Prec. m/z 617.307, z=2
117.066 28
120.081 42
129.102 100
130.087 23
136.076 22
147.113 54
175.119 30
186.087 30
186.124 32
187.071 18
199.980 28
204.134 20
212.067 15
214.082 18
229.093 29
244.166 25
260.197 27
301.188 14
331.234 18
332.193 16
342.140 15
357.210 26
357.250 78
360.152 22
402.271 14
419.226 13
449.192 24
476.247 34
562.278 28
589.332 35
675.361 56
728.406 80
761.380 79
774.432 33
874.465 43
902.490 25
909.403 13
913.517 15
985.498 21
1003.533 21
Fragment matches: 147.113 [y_1+]; 204.134 [y_2+]; 332.193 [y_4+]; 419.226 [y_5+]; 476.247 [y_6+]; 589.332 [y_7+]; 761.380 [y_9+]; 874.465 [y_10+]; 360.152 [b_3+]; 129.102 [y_1-H2O+]; 130.087 [y_1-NH3+]; 186.124 [y_2-H2O+]; 985.498 [y_11-NH3+]; 214.082 [b_2-H2O+]; 342.140 [b_3-H2O+]; 117.066 [a_1+]; 186.087 [int GAG]
Candidate: [Carbamidomethyl]-SSQLGDLGSGAGK
Reliability: 0.70
Neutral mass: 1232.599 Da

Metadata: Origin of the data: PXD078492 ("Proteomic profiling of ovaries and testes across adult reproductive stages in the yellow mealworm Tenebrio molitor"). The origin of the sample is Tenebrio molitor. Protein cleavage by trypsin. Instrument = Q Exactive HF; fragmentation = HCD.